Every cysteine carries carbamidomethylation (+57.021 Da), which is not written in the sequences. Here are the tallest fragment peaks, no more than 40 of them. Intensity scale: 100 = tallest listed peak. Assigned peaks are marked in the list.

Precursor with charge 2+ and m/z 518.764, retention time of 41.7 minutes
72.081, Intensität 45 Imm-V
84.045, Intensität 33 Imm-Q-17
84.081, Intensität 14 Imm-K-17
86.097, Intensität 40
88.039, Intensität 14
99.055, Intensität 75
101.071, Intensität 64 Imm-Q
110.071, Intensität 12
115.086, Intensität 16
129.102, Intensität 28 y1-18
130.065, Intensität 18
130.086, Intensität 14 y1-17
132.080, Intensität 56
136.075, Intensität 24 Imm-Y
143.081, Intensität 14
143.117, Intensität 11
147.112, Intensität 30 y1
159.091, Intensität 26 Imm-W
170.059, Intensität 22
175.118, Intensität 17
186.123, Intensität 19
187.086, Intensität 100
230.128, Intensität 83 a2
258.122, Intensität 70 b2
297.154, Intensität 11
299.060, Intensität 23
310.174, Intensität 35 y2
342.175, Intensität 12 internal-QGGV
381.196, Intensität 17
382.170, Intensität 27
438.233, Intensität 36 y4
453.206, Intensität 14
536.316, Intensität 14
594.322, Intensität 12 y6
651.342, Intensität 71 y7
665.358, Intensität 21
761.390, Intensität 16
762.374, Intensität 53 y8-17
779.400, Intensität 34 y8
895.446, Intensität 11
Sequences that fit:
* AWQGGVGAYK | firm
Modified residues: none; Explained intensity: 55%; Backbone bonds with an ion: 6 of 9; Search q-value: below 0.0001; Protein: Branched-chain-amino-acid aminotransferase (BCAT2, A0A671XD21); Location: 265-274; Taxon: Sparus aurata; Observed mass: 1035.513 Da; Order not fixed by the main ion series: A1-W2, G5-V6, G7-A8

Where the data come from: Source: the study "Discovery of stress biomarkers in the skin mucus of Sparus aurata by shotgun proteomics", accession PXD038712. Sampled organism(s): Sparus aurata. Experimental condition: material: skin mucus; treatment: hypoxia. The protease here was trypsin. Instrument for these spectra: Q Exactive.